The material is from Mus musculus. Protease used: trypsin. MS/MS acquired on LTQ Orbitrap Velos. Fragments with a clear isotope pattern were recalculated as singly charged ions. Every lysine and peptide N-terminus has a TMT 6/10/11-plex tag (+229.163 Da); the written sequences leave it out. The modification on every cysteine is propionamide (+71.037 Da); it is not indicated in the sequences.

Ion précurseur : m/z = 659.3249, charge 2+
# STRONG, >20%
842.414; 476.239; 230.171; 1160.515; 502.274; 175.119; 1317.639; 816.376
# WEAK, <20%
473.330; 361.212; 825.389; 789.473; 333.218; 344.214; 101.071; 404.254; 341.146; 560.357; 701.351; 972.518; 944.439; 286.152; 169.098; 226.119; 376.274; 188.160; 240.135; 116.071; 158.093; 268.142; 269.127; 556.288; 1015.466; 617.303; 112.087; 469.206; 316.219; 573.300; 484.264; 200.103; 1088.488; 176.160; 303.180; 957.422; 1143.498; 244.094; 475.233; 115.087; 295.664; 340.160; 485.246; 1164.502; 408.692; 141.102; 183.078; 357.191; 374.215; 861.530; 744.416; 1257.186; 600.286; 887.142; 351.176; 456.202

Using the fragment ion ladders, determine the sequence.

At charge 2+, a precursor m/z of 659.3249 gives a neutral mass of 1316.635 Da.

y fragments, read from the C-terminus, starting with one water and one proton (19.018):
y1 175.119: +156.101 = R
y2 303.180: +128.061 = Q
y3 374.215: +71.035 = A
y4 502.274: +128.059 = Q
y5 617.303: +115.029 = D
y7 842.414: +225.111 = a mass that would fit P + Q
What remains between the final y ion and the whole peptide (MH+)? 475.23 = a mass that would fit D + M, after taking off the terminal +229.16

With a proton (1.007) as the starting point, the b ladder from the N-terminus reads:
b1 361.212: +360.205 = M with the terminal +229.16
b2 476.239: +115.027 = D
b4 701.351: +225.112 = a mass that would fit P + Q
b5 816.376: +115.025 = D
b6 944.439: +128.063 = Q
b7 1015.466: +71.027 = A
Gap between the last b ion and the whole peptide (MH+, less water): 284.17 = a mass that would fit Q + R

That gives MD(225.112 Da)DQAQR; these steps do not settle the rest.

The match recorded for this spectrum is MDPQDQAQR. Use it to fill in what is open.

The gap of 225.112 is PQ, calculated 225.111.
Total: 1316.635 Da calculated, 1316.635 Da from the precursor.

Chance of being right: 0.99
Matched peaks: 101.071 [Imm-Q]; 112.087 [Imm-R-NH3]; 158.093 [y1-NH3]; 175.119 [y1]; 200.103 [internal QA]; 226.119 [internal PQ]; 230.171 [whole tag]; 244.094 [internal QD]; 286.152 [y2-NH3]; 303.180 [y2]; 333.218 [a1]; 341.146 [internal DPQ]; 357.191 [y3-NH3]; 361.212 [b1]; 374.215 [y3]; 469.206 [internal PQDQ]; 476.239 [b2]; 484.264 [y4-H2O]; 485.246 [y4-NH3]; 502.274 [y4]; 617.303 [y5]; 701.351 [b4]; 816.376 [b5]; 825.389 [y7-NH3]; 842.414 [y7]; 944.439 [b6]; 1015.466 [b7]; 1317.639 [prec]